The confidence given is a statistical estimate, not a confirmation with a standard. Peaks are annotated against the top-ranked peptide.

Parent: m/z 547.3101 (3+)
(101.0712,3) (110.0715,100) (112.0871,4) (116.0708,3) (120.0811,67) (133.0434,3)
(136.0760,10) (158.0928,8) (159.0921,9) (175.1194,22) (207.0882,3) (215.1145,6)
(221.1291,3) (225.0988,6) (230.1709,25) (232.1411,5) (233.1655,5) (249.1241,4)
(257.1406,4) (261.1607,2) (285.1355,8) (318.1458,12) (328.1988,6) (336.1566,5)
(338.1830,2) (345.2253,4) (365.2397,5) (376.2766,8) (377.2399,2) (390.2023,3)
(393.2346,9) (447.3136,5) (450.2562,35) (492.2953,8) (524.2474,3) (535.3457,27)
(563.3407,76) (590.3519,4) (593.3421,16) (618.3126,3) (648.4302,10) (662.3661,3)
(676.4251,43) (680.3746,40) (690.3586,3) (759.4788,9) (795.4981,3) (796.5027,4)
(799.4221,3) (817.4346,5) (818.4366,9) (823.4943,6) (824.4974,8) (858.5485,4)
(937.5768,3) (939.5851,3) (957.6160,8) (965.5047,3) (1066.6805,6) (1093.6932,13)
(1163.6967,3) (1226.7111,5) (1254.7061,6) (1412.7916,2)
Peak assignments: 110.07: immonium H, 112.09: immonium R-NH3, 120.08: immonium F, 136.08: immonium Y, 158.09: y(1)-NH3, 175.12: y(1), 207.09: HS-H2O internal, 215.11: y(2)-NH3, 221.13: TF-CO internal, 225.10: HS internal, 230.17: tag ion, 232.14: y(2), 233.17: IF-CO internal, 249.12: TF internal, 257.14: FH-CO internal, 261.16: IF internal, 285.14: FH internal, 318.15: STF-H2O internal, 328.20: y(3)-NH3, 336.16: STF internal, 345.23: y(3), 365.24: a(1), 393.23: b(1), 450.26: b(2), 492.30: y(4), 535.35: a(3), 563.34: b(3), 593.34: y(5), 648.43: a(4), 662.37: y(6)-H2O, 676.43: b(4), 680.37: y(6), 795.50: a(5), 799.42: y(7)-H2O, 817.43: y(7), 823.49: b(5)
Top hit: (tmt)-YGLIFHSTFIGR
Est. probability: 99%
Other candidates: -
Mods: a TMT 6/10/11-plex tag on the N-terminus | Chemical formula: C76[13C]4H119N18[15N]O18 | Monoisotopic mass: 1638.9085 Da | Mass error: -0.0 ppm | Matched intensity: 82% | Cleavages seen: 11 of 11 | Protein match: Nucleolar protein 56 (NOP56, O00567) | Location: 348-359 | Stretches of unproven order: none

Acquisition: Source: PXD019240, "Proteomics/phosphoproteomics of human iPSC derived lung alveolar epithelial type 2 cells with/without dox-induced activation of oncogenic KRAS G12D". In terms of species, the sample is from Homo sapiens. The sample: strain: iPSC line with NKX2-1 GFP and SFTPC tdTomato reporters; material: iPSC-derived alveolar epithelial type 2 cells; genotype: doxycycline-inducible KRAS G12D in AAVS1; extract: whole proteome; tmt mix: doxycycline vs vehicle. Digest: trypsin. Instrument | Q Exactive HF-X. These are deconvoluted peaks, so an ion of higher charge, the precursor included, can appear at its 1+ m/z.